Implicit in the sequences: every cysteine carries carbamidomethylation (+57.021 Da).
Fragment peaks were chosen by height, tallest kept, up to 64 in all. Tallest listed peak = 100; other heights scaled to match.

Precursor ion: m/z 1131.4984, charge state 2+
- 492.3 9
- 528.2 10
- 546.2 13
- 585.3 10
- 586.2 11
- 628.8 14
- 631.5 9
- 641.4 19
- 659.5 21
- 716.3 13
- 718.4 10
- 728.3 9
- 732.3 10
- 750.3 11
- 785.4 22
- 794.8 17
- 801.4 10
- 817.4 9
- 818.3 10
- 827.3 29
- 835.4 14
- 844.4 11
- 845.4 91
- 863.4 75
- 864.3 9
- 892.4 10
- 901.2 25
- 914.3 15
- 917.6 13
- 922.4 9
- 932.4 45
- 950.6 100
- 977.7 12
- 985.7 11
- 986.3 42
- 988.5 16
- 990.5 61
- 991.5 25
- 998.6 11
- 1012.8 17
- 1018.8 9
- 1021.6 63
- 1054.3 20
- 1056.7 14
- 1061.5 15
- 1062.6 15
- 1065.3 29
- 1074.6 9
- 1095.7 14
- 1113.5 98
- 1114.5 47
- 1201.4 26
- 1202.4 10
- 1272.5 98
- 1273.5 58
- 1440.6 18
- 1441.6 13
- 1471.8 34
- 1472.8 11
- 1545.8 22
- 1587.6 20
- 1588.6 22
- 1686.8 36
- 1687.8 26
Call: DHGFCHANDFAPAFVNVAASD (confident, 99%)
Molecular formula: C99H136N28O32S
Calculated mass: 2260.9596 Da
Precursor error: +10.0 ppm
Backbone bonds with an ion: 8 of 20
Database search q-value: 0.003
Precursor neutral mass: 2260.982 Da
Cleavage: one end was not made by the enzyme
Assignments: 950.6 b17 2+ | 1272.5 b11 | 1021.6 b19 2+ | 990.5 y10 | 1273.5 b11 isotope | 1686.8 b15 | 1201.4 b10 | 1687.8 b15 isotope | 991.5 y10 isotope | 1588.6 b14 isotope | 1587.6 b14 | 1054.3 b9 | 1440.6 b13 | 1061.5 y11 | 1441.6 b13 isotope | 1202.4 b10 isotope

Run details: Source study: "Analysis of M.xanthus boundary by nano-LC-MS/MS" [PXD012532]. Material from Myxococcus xanthus DK 1622 was analysed. Sample conditions: strain: DK1622; material: colony cells from interaction zone; medium: CTT agar (1.5%); pairing: wild type with wild type (non-boundary); genotype: wild type. The digest was prepared with trypsin. These are CID spectra acquired on LTQ Orbitrap Velos. Fragment tolerance: 0.5 m/z.